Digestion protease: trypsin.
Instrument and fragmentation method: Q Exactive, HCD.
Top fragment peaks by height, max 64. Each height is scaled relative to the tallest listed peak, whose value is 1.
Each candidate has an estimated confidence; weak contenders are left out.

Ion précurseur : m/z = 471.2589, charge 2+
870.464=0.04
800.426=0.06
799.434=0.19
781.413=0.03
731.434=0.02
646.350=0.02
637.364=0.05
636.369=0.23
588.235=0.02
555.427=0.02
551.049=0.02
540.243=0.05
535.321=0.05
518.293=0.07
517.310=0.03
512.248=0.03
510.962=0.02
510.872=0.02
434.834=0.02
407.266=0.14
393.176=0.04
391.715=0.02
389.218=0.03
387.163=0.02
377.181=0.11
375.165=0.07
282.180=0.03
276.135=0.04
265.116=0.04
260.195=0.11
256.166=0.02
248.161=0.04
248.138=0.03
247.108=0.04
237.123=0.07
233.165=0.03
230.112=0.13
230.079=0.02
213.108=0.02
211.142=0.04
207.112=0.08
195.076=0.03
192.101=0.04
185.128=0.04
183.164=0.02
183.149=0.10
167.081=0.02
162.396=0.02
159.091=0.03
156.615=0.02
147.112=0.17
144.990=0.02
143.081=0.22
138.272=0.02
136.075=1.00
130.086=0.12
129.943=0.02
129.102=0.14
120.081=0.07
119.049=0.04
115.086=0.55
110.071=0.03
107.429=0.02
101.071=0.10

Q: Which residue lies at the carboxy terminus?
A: Lysine, written K.

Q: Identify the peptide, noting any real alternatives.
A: AAYTQFLK
Certainty: 0.99
Next best: none

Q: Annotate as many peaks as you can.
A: imm Q at 101.07 | a2 at 115.09 | imm F at 120.08 | y1-18 at 129.10 | y1-17 at 130.09 | imm Y at 136.08 | b2 at 143.08 | y1 at 147.11 | int. TQ at 230.11 | int. YT-28 at 237.12 | int. YT-18 at 247.11 | int. QF-28 at 248.14 | y2 at 260.20 | int. YT at 265.12 | int. QF at 276.14 | int. YTQ-18 at 375.17 | int. TQF at 377.18 | int. QFL at 389.22 | int. YTQ at 393.18 | y3 at 407.27 | y4-18 at 517.31 | y4-17 at 518.29 | y4 at 535.32 | int. YTQF at 540.24 | y5 at 636.37 | y6-18 at 781.41 | y6 at 799.43 | y7 at 870.46

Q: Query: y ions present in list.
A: y1, y2, y3, y4, y5, y6 and y7.

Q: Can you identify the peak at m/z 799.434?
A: Peak m/z 799.434 -> y6: the last 6 residues (YTQFLK), charge 1+.